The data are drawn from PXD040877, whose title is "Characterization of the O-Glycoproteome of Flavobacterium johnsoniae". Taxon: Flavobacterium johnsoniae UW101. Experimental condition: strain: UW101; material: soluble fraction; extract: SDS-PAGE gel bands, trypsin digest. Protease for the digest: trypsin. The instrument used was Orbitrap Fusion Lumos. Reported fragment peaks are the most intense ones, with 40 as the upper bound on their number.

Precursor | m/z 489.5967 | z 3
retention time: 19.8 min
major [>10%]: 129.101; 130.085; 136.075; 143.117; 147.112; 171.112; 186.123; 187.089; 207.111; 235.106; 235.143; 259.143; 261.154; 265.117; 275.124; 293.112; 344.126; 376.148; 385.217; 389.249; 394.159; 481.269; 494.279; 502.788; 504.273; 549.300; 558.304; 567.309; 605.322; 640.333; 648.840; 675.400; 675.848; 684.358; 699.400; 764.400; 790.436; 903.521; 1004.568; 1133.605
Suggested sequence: VAYETLK(+57.02)TDKNK 0.90
Elemental formula: C64H107N17O22 | Mass error: -6.4 ppm | Protein: Lipid/polyisoprenoid-binding YceI-like domain-containing protein (Fjoh_1780, A5FJ04) | Protein positions: 95-106 | Organism: Flavobacterium johnsoniae | Order not shown by the fragments: none
Peak labels: 147.112: y1, 261.154: y2, 389.249: y3, 504.273: y4, 605.322: y5, 790.436: y6, 903.521: y7, 1004.568: y8, 502.788: y8^2, 1133.605: y9, 567.309: y9^2, 648.840: y10^2, 684.358: y11^2, 171.112: b2, 129.101: y1-18, 130.085: y1-17, 494.279: y8-17^2, 558.304: y9-18^2, 675.848: y11-17^2, 143.117: a2, 207.111: int AY-28, 235.106: int AY, 265.117: int YE-28, 293.112: int YE, 376.148: int YET-18, 394.159: int YET, 136.075: Imm-Y